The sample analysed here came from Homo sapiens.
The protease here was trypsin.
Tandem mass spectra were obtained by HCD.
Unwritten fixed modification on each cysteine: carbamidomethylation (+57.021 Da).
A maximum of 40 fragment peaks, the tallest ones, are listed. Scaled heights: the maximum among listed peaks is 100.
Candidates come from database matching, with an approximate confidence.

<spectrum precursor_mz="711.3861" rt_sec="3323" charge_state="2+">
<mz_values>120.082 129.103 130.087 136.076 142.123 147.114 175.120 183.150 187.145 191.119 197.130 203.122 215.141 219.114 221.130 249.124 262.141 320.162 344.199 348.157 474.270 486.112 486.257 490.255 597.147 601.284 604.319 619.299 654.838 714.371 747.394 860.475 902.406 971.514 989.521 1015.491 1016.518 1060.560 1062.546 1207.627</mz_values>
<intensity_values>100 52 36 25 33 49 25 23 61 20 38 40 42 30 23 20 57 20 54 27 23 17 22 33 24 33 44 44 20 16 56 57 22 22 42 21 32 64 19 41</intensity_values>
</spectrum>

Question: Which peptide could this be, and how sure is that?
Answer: LTFAQ(+0.98)LKEEVDK (fairly confident, 90%)

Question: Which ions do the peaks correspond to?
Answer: 120.082 is F immonium, 129.103 is y1-H2O, 130.087 is y1-NH3, 147.114 is y1, 187.145 is a2, 191.119 is internal FA-CO, 197.130 is b2-H2O, 215.141 is b2, 219.114 is internal FA, 221.130 is internal TF-CO, 249.124 is internal TF, 262.141 is y2, 320.162 is internal TFA, 344.199 is b3-H2O, 348.157 is internal FAQ(+0.98), 486.257 is y8-H2O²⁺, 490.255 is y4, 601.284 is y5-H2O, 604.319 is y10²⁺, 619.299 is y5, 654.838 is y11²⁺, 747.394 is y6, 860.475 is y7, 971.514 is y8-H2O, 989.521 is y8, 1060.560 is y9, 1207.627 is y10